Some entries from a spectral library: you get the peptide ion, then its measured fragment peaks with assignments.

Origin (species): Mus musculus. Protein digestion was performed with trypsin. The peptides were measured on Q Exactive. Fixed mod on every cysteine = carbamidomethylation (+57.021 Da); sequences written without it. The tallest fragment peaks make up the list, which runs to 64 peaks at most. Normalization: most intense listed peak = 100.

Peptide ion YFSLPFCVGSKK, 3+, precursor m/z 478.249
110.072	2.9
119.050	3.5
120.081	60.8 "imm F"
129.102	36.7 "y1-H2O"
130.087	4.0 "y1-NH3"
133.043	13.9 "imm C(cam)"
136.076	100.0 "imm Y"
147.113	5.3 "y1"
161.822	3.1
173.129	33.1 "int. SL-CO"
175.120	4.9
199.180	11.0
201.124	3.7 "int. SL"
207.112	3.7 "int. FS-CO"
216.134	4.8 "int. SK"
217.134	12.5 "int. PF-CO"
227.176	4.2
235.108	4.1 "int. FS"
245.127	4.7 "int. PF"
273.157	3.2 "int. GSK"
283.144	26.0 "a2"
311.139	3.2 "b2"
346.185	3.2
405.159	3.4 "int. PFC"
419.261	6.1 "y4"
461.745	20.2 "y8(2+)"
495.833	9.8
518.330	6.1 "y5"
614.354	3.6
678.360	13.9 "y6"
767.861	3.5
825.425	11.3 "y7"
922.485	21.1 "y8"
1283.258	3.7
Match confidence: 0.99